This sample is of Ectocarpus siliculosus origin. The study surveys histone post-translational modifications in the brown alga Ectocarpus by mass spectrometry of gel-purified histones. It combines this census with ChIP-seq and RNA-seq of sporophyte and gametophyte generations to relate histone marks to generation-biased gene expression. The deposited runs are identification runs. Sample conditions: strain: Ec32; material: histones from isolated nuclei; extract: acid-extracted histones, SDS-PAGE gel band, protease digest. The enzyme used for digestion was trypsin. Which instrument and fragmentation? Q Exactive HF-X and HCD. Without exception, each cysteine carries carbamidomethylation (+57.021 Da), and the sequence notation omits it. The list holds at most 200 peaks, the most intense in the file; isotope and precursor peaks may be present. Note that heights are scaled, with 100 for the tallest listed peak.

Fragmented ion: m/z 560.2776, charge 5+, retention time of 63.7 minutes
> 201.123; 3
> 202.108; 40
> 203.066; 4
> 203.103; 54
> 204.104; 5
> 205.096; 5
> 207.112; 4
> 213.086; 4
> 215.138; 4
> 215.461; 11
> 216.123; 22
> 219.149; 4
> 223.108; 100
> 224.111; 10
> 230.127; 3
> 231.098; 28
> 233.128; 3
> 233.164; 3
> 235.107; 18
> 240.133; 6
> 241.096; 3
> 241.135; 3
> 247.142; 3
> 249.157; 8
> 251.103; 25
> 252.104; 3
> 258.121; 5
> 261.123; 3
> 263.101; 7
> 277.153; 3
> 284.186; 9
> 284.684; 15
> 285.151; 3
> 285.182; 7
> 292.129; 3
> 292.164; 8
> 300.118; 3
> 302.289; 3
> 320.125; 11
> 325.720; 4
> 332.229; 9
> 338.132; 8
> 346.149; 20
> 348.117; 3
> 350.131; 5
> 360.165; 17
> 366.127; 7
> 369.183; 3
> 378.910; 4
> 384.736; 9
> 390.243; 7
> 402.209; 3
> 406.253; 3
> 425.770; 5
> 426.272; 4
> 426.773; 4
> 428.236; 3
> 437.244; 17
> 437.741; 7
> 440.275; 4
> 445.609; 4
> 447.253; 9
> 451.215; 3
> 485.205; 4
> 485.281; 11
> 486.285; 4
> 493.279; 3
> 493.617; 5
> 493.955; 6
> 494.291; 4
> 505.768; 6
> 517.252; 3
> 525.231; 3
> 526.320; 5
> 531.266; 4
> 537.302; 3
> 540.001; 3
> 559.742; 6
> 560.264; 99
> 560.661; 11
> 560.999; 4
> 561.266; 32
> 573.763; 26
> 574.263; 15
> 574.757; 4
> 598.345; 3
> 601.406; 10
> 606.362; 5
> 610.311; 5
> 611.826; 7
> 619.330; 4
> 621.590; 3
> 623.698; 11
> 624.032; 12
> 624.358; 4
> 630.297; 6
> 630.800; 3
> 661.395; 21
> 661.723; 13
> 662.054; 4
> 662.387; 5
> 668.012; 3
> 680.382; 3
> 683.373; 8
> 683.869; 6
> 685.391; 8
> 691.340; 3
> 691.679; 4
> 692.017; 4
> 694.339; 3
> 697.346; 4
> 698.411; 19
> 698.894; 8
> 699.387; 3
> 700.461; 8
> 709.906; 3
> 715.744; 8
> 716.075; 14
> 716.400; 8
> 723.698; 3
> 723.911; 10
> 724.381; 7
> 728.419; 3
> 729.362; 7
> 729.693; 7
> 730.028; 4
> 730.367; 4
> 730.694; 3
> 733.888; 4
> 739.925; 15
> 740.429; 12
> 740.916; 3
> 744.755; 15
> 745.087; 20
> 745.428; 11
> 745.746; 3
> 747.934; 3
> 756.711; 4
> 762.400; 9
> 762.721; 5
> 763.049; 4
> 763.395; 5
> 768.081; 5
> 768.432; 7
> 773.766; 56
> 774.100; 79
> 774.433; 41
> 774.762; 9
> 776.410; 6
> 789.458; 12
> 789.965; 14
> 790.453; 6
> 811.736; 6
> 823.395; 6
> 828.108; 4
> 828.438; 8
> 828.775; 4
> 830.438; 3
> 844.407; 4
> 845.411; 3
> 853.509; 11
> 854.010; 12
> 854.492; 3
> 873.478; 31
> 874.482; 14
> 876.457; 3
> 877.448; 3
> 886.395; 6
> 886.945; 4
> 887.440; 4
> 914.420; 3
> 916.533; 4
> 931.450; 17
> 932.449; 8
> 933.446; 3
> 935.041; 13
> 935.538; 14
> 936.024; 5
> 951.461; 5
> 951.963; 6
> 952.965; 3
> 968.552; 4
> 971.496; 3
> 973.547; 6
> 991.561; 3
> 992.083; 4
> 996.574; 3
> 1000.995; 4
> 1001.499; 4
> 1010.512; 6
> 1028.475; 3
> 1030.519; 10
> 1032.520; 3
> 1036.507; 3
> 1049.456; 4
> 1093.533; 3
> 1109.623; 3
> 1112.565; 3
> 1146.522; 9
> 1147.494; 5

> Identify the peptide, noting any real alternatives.
YSDFVNAVEKDEIEKVSFSYDGKK
Confidence: confident, 99%

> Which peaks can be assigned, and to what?
* 332.229 = y(3) +GKK
* 447.253 = y(4) +D
* 610.311 = y(5) +Y
* 697.346 = y(6) +S
* 844.407 = y(7) +F
* 931.450 = y(8) +S
* 1030.519 = y(9) +V
* 886.945 = y(15)^2
* 951.461 = y(16)^2 +E
* 1000.995 = y(17)^2 +V
* 1036.507 = y(18)^2 +A
* 691.340 = y(18)^3
* 1093.533 = y(19)^2 +N
* 729.362 = y(19)^3
* 762.400 = y(20)^3 +V
* 251.103 = b(2) +YS
* 366.127 = b(3) +D
* 914.420 = y(8)-17
* 348.117 = b(3)-18
* 223.108 = a(2)
* 338.132 = a(3)
* 350.131 = internal-SDF
* 224.111 = a(2)+i
* 252.104 = b(2)+i
* 691.679 = y(18)^3+i
* 692.017 = y(18)^3+2i
* 729.693 = y(19)^3+i
* 730.028 = y(19)^3+2i
* 730.367 = y(19)^3+3i
* 845.411 = y(7)+i
* 887.440 = y(15)^2+i
* 932.449 = y(8)+i
* 933.446 = y(8)+2i
* 951.963 = y(16)^2+i
* 1001.499 = y(17)^2+i